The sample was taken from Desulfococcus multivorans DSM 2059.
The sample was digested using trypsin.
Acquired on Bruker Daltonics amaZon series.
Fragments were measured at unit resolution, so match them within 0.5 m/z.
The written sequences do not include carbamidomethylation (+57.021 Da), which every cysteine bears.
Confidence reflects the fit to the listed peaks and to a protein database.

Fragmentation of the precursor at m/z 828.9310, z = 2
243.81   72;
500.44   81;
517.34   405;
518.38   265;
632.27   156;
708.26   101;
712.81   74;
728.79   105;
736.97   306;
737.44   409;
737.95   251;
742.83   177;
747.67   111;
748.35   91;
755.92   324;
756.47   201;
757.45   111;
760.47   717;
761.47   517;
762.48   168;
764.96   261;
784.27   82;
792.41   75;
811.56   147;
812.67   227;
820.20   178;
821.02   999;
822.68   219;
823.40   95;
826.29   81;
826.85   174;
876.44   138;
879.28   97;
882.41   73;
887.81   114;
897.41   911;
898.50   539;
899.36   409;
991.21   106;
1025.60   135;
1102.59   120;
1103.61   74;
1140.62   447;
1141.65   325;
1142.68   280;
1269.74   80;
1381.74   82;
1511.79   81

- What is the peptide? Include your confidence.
  LAGQGQNIDKDQLEK (99%)

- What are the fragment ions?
  - y_4, 517.34
- y_5, 632.27
- y_12^2, 708.26
- y_13^2, 736.97
- b_14^2, 755.92
- y_6, 760.47
- p-18^2, 820.20
- b_9, 897.41
- b_9 iso1, 898.50
- b_10, 1025.60
- y_9, 1102.59
- y_9 iso1, 1103.61
- b_11, 1140.62
- b_11 iso1, 1141.65
- y_11-18, 1269.74
- b_13, 1381.74

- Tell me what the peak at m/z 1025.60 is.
  What appears at m/z 1025.60 is b_10, namely the first 10 residues (LAGQGQNIDK), charge 1+.